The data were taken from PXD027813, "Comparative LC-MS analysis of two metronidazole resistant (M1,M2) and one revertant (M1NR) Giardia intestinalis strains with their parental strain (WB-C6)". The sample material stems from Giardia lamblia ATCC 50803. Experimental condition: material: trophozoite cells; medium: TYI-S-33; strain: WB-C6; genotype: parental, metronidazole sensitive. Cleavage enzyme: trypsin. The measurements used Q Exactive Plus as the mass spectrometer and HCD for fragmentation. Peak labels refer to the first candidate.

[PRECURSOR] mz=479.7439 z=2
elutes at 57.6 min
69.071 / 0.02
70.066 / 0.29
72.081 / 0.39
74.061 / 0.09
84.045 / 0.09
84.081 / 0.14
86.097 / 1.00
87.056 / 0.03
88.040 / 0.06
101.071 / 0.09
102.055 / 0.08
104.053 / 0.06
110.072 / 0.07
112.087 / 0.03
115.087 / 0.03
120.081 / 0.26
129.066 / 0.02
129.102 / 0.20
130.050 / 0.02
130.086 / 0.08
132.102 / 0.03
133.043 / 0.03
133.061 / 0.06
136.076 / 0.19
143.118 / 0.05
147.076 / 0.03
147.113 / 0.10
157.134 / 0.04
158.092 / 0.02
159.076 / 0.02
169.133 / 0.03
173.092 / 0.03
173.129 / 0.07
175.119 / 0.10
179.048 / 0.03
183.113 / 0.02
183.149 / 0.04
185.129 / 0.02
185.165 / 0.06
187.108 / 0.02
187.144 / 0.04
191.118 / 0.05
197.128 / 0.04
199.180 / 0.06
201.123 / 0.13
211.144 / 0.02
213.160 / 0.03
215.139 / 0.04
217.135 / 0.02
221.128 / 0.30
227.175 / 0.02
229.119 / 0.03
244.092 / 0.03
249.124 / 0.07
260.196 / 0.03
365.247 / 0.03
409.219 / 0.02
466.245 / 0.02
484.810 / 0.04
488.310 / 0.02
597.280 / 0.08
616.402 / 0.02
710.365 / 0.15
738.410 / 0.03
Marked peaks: 74.06: a_1; 84.05: imm Q-17; 86.10: imm L/I; 101.07: imm Q; 104.05: imm M; 112.09: imm R-17; 120.08: imm F; 136.08: imm Y; 158.09: y_1-17; 175.12: y_1; 221.13: a_2; 249.12: b_2; 466.25: y_3; 597.28: y_4; 710.37: y_5
Best match: TFLMQYR
Confidence: 45%
Precursor neutral mass: 957.473 Da